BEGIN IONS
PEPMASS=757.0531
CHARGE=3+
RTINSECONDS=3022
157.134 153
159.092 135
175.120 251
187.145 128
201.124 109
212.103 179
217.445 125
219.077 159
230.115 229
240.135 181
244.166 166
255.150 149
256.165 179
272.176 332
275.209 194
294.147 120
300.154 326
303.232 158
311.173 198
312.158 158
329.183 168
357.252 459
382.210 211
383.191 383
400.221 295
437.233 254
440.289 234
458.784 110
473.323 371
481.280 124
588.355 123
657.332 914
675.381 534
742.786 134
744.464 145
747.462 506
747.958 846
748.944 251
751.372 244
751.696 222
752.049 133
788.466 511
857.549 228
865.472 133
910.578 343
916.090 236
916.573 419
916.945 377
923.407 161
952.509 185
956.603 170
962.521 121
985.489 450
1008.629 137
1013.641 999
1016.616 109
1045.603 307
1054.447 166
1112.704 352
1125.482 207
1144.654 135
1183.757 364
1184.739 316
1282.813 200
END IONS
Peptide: WLHNEDQMAVEKLSDGIRK (99%)
Mods: none
Calculated mass: 2268.1321 Da
Cleavages seen: 11 of 18
Protein match: Transaldolase (TALDO1, P37837)
Protein positions: 296-314
Taxon: Homo sapiens
Ion assignments: 473.323: y4, 588.355: y5, 675.381: y6, 788.466: y7, 916.573: y8, 458.784: y8^2+, 1045.603: y9, 1144.654: y10, 985.489: y17^2+, 657.332: y17^3+, 437.233: b3, 923.407: b7, 1054.447: b8, 1125.482: b9, 329.183: y6-H2O^2+, 272.176: a2, 751.372: precursor-NH3^3+, 300.154: int AVE, 159.092: W immonium

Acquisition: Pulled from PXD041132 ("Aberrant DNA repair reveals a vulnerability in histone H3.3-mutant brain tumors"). The sample comes from Homo sapiens. Experimental condition: strain: U2OS; material: cells (histone gel bands from total extract). The sample was digested using trypsin. Recorded with HCD fragmentation (instrument: Q Exactive HF).